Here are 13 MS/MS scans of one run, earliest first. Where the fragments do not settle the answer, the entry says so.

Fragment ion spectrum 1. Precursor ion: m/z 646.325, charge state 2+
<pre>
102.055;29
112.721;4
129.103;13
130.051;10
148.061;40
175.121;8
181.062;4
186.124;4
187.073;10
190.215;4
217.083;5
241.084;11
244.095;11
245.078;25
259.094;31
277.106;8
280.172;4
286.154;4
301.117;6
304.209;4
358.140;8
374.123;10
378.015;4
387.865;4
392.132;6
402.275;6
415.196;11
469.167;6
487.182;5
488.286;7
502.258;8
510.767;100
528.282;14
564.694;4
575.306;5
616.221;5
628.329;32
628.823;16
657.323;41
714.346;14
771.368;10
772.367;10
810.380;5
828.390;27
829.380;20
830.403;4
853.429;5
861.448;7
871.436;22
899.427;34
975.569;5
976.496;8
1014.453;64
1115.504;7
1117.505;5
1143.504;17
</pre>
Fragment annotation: none made
Candidate sequences: unidentified
Part of the spectrum fits: REELEGGGADEE (2+), giving 148.061 (y_1) | 277.106 (y_2) | 286.154 (b_2) | 392.132 (y_3) | 415.196 (b_3) | 528.282 (b_4) | 657.323 (b_5) | 714.346 (b_6) | 771.368 (b_7) | 828.390 (b_8) | 899.427 (b_9) | 1014.453 (b_10)

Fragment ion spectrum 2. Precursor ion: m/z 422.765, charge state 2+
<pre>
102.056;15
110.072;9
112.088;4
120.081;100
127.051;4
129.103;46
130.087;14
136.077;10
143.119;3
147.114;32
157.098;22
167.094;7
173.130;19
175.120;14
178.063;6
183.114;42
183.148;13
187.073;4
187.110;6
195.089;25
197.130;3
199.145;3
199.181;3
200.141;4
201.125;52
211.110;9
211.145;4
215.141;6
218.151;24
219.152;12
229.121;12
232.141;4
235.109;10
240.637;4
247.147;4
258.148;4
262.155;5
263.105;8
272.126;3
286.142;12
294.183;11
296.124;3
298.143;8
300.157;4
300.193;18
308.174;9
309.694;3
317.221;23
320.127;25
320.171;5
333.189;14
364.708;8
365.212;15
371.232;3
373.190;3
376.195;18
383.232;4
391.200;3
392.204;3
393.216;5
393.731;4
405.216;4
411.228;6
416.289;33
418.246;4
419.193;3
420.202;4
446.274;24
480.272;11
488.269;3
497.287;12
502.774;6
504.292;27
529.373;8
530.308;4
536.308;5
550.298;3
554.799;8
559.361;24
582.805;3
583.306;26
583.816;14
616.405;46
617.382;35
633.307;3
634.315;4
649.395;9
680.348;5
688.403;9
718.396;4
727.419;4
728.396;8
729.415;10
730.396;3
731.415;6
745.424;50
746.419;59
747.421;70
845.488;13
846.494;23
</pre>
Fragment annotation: 147.114 (y_1) | 218.151 (y_2) | 317.221 (y_3) | 416.289 (y_4) | 529.373 (y_5) | 616.405 (y_6) | 229.121 (b_2) | 129.103 (y_1-H2O) | 130.087 (y_1-NH3) | 200.141 (y_2-H2O) | 300.193 (y_3-NH3) | 211.110 (b_2-H2O) | 298.143 (b_3-H2O) | 411.228 (b_4-H2O) | 102.056 (a_1) | 201.125 (a_2)
Candidate sequences:
* EVSLVVAK (confidence 98%)
Modifications: none
From protein: ABC transporter (DEACI_0589, A0A8S0W3B1)
Likely also present: VGDFVEIKNSR (3+), giving 157.098 (b_2) | 175.120 (y_1) | 262.155 (y_2) | 272.126 (b_3) | 376.195 (y_3) | 419.193 (b_4) | 504.292 (y_4) | 746.419 (y_6) | 845.488 (y_7)

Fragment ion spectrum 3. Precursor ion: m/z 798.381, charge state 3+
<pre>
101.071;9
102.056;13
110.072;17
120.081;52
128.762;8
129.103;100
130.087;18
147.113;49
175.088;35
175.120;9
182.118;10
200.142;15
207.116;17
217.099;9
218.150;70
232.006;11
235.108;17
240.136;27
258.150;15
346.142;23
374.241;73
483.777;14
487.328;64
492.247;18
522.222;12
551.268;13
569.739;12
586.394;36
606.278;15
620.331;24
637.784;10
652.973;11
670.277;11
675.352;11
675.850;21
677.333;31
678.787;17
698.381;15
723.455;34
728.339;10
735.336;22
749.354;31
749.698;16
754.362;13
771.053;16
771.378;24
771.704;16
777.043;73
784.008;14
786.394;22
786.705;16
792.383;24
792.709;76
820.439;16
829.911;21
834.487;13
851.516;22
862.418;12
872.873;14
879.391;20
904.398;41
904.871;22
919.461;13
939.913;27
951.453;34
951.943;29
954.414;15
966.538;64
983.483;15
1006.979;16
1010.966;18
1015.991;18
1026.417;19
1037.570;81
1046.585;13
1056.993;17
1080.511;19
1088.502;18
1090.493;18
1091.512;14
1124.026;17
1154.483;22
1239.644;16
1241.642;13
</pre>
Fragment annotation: none made
Candidate sequences: unassigned

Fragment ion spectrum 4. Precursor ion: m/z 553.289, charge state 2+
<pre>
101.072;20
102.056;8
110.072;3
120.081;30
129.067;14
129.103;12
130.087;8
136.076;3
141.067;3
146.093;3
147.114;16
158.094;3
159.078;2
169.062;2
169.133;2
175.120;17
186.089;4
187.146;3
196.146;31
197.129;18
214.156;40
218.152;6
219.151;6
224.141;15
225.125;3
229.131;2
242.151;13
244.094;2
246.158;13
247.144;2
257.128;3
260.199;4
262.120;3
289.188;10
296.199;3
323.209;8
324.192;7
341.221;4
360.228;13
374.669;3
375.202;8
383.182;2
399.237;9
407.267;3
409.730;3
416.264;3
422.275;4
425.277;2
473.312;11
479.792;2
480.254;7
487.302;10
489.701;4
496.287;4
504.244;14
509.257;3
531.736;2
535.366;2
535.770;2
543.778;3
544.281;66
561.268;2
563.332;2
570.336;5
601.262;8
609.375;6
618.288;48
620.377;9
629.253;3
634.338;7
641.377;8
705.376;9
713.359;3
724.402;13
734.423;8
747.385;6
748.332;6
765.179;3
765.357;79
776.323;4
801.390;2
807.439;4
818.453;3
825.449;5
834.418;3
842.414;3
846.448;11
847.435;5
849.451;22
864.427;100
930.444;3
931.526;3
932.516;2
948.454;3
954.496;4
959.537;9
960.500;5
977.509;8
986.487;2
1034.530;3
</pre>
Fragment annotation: 147.114 (y_1) | 218.152 (y_2) | 289.188 (y_3) | 360.228 (y_4) | 473.312 (y_5) | 620.377 (y_6) | 734.423 (y_7) | 849.451 (y_8) | 977.509 (y_9) | 1034.530 (y_10) | 129.067 (b_2) | 257.128 (b_3) | 129.103 (y_1-H2O) | 130.087 (y_1-NH3) | 480.254 (y_9-H2O++) | 509.257 (y_10-NH3++) | 101.072 (a_2) | 229.131 (a_3) | 544.281 (p-H2O++) | 375.202 (int. NFL) | 120.081 (immonium F)
Candidate sequences:
* AGQDNFLAAAK (confidence 99%)
Modifications: none
From protein: Penicillin binding protein transpeptidase domain (DEACI_0086, A0A8S0WKL6)
Likely also present: RIEPLDTEAM(ox)AQIR (3+), giving 175.120 (y_1) | 399.237 (b_3) | 416.264 (y_3) | 487.302 (y_4) | 496.287 (b_4) | 609.375 (b_5) | 634.338 (y_5) | 705.376 (y_6) | 724.402 (b_6) | 825.449 (b_7) | 834.418 (y_7) | 954.496 (b_8)

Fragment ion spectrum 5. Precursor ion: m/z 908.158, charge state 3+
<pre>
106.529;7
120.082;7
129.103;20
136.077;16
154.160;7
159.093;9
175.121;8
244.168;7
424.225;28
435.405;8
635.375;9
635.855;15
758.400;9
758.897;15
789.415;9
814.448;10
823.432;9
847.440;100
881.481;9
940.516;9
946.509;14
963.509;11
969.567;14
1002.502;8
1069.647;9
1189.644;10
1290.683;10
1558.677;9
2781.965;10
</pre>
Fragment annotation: 175.121 (y_1) | 635.855 (y_10++) | 814.448 (y_13++) | 136.077 (b_2++) | 847.440 (b_15++) | 963.509 (b_9-NH3) | 159.093 (immonium W)
Candidate sequences:
* NREQGIPGKDELDQILLKADWQR (confidence 55%)
* EIARPFVGVVNSYTELVPGHMHLR picked at isotope +1 (confidence 15%)
The fragments do not clearly separate these candidates.

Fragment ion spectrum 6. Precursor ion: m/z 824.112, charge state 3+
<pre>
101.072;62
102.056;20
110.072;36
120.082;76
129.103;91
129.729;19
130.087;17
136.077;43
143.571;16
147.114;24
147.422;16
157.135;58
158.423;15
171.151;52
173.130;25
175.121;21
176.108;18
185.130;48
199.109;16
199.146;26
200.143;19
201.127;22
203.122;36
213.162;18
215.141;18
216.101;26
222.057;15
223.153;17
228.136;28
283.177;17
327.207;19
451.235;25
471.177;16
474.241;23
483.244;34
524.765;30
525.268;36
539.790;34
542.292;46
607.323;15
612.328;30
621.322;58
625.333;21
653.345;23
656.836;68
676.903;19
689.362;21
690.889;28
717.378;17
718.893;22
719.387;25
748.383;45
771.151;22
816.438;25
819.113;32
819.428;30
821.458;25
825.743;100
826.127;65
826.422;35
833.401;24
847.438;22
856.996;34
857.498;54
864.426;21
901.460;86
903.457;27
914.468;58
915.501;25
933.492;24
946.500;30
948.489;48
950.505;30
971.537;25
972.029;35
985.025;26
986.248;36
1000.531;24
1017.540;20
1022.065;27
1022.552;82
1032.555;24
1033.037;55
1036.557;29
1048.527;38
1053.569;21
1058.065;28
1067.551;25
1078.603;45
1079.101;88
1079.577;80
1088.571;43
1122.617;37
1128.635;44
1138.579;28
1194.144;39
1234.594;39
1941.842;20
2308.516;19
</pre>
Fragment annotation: none made
Candidate sequences: no peptide assigned

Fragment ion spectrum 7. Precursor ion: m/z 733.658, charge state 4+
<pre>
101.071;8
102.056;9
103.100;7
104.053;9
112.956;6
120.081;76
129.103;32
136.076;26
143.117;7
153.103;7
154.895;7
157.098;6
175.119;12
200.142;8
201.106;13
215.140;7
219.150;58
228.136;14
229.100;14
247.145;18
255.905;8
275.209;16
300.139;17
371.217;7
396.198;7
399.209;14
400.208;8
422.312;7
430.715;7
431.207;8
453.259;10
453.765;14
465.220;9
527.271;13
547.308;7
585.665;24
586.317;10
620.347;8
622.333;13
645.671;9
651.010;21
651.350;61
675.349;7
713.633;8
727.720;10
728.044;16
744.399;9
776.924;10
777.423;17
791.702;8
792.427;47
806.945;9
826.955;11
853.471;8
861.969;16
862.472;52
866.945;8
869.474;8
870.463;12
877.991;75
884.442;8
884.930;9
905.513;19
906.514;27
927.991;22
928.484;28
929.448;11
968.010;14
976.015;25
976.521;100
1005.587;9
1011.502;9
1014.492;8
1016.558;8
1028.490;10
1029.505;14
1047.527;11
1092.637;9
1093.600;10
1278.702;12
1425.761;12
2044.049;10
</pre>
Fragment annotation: none made
Candidate sequences: not identified

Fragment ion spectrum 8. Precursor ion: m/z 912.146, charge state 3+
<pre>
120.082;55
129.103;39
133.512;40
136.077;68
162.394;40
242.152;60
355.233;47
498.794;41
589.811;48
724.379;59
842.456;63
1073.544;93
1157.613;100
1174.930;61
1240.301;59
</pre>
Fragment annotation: none made
Candidate sequences: none found

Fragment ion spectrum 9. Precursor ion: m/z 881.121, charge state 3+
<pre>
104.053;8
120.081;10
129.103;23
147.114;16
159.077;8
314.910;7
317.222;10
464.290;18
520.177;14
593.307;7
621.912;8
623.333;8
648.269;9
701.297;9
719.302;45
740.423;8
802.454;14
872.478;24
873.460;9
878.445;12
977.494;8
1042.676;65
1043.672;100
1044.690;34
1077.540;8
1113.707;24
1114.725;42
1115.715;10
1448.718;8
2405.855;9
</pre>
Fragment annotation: none made
Candidate sequences: not identified

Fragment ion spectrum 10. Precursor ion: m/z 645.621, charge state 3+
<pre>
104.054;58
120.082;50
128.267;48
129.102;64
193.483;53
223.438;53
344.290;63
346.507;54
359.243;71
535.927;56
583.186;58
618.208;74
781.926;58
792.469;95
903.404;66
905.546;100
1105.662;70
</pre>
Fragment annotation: none made
Candidate sequences: unknown

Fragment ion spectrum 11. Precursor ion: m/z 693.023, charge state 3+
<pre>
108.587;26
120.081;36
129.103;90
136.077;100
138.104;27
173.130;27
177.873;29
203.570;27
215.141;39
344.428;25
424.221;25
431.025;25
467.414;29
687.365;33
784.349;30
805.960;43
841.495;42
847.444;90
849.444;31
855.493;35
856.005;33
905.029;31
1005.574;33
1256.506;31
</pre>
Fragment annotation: none made
Candidate sequences: unknown

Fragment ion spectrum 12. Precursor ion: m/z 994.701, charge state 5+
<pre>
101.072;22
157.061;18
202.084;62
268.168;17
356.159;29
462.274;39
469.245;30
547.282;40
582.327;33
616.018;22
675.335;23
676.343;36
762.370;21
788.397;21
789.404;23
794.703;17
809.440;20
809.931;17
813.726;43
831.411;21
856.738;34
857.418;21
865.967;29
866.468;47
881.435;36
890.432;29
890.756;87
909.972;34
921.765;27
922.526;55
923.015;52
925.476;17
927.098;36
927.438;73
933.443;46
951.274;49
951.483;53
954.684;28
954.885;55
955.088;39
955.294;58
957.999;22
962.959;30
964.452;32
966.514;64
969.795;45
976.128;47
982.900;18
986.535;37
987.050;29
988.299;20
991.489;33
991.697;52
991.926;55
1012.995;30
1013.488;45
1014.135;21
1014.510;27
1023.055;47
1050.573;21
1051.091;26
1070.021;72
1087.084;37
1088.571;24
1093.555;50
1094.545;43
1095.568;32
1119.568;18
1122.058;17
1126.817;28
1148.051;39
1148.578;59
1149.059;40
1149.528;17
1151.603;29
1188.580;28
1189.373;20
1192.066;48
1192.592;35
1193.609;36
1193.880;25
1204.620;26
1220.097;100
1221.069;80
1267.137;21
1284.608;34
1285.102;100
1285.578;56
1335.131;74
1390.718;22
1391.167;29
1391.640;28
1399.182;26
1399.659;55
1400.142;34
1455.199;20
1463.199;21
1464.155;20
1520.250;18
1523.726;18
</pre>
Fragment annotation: none made
Candidate sequences: unassigned

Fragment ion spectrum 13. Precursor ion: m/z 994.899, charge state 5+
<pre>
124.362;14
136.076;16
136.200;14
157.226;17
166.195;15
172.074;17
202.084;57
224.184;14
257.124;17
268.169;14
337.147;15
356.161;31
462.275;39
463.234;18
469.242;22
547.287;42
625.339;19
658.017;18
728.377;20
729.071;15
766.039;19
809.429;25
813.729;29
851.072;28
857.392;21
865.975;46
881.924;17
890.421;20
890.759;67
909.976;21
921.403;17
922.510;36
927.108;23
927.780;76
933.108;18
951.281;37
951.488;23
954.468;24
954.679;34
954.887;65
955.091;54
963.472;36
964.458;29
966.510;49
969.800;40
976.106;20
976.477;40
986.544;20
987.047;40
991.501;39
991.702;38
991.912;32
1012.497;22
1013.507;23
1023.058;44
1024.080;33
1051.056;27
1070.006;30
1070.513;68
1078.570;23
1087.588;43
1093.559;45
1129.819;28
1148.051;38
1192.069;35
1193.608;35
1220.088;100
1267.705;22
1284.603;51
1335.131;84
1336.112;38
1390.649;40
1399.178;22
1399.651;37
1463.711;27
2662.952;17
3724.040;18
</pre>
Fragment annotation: none made
Candidate sequences: no reliable match

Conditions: The sample comes from Acididesulfobacillus acetoxydans. Sample conditions: strain: DSM 29876; material: cells; medium: anoxic basal medium with glycerol and yeast extract; time: mid-exponential phase; treatment: nitrate as electron acceptor (20 mM nitrate). Proteins were digested with trypsin. Mass spectrometer: Orbitrap Exploris 480. Fragmentation method: HCD.